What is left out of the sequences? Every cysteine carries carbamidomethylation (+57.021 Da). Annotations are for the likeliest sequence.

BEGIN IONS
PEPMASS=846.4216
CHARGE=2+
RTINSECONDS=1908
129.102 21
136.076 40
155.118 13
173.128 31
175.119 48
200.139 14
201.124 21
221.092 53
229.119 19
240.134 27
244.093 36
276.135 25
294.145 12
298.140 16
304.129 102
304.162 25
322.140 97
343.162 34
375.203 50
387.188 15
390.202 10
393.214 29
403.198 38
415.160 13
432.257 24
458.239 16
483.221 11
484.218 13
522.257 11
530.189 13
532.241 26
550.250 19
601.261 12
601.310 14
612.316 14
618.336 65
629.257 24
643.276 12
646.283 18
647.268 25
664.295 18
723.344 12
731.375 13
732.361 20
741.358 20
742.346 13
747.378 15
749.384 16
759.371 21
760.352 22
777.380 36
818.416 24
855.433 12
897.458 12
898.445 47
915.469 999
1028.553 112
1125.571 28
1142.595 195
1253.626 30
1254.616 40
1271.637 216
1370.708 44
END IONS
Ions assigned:
m/z 175.119: y1 +R
m/z 304.162: y2 +E
m/z 432.257: y3 +K
m/z 618.336: y4 +W
m/z 747.378: y5 +E
m/z 818.416: y6 +A
m/z 915.469: y7 +P
m/z 458.239: y7++
m/z 1028.553: y8 +I
m/z 1142.595: y9 +N
m/z 1271.637: y10 +E
m/z 1370.708: y11 +V
m/z 221.092: b2 +YG
m/z 322.140: b3 +T
m/z 550.250: b5 +VE
m/z 664.295: b6 +N
m/z 777.380: b7 +I
m/z 759.371: b13++
m/z 601.310: y4-NH3
m/z 897.458: y7-H2O
m/z 898.445: y7-NH3
m/z 1125.571: y9-NH3
m/z 1253.626: y10-H2O
m/z 1254.616: y10-NH3
m/z 304.129: b3-H2O
m/z 403.198: b4-H2O
m/z 532.241: b5-H2O
m/z 646.283: b6-H2O
m/z 647.268: b6-NH3
m/z 760.352: b7-NH3
m/z 294.145: a3
m/z 522.257: a5
m/z 749.384: a7
m/z 173.128: internal TV-CO
m/z 201.124: internal TV
m/z 229.119: internal VE
m/z 244.093: internal EN
m/z 298.140: internal PAE
m/z 343.162: internal VEN
m/z 387.188: internal GTVE
m/z 484.218: internal PAEW
m/z 612.316: internal PAEWK
m/z 741.358: internal PAEWKE
m/z 136.076: imm. Y
Interpretation: YGTVENIPAEWKER (99%)
PTMs: none | Error: -1.7 ppm | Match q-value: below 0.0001 | Order taken from the database: Y1-G2

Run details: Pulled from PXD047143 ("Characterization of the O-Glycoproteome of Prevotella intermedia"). The sample material stems from Prevotella intermedia ATCC 25611 = DSM 20706. The sample: strain: ATCC 25611. For digestion, trypsin was used. Tandem mass spectra were obtained on Orbitrap Fusion Lumos.